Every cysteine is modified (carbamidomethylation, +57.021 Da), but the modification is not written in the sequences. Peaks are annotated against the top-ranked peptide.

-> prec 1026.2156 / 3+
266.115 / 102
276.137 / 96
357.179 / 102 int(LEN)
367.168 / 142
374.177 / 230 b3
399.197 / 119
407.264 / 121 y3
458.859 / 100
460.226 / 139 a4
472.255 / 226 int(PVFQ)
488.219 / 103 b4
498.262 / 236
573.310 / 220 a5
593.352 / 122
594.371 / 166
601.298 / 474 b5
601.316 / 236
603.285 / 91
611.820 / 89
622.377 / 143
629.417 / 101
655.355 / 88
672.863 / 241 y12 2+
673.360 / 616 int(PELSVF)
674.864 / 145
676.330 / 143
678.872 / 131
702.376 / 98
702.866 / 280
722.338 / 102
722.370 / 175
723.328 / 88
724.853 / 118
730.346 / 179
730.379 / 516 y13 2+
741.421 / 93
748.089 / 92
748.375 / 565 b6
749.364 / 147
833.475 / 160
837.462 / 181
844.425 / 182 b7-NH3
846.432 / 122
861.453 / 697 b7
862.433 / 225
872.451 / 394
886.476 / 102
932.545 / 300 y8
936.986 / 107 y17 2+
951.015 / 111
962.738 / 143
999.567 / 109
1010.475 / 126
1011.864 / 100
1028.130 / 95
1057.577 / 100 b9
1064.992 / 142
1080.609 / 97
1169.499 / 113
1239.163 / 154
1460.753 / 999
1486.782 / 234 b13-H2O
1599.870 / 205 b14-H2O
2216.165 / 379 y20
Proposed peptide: MLENIFLPVFQATIDPNSNPELSVFLK - very likely
Molecular formula: C143H222N32O41S; Theoretical neutral mass: 3075.5991 Da; Share of listed intensity explained: 45%; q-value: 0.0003; Observed mass: 3075.625 Da; Order not shown by the fragments: M1-E3, P8-V9, Q11-I14, P16-N19, P20-V24, F25-K27

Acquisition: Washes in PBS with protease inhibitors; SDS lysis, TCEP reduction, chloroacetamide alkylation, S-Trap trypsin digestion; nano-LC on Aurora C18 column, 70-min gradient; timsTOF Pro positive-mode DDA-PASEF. Experimental condition: extract: PBS wash with protease inhibitors. The proteins underwent trypsin digestion. Run on timsTOF Pro.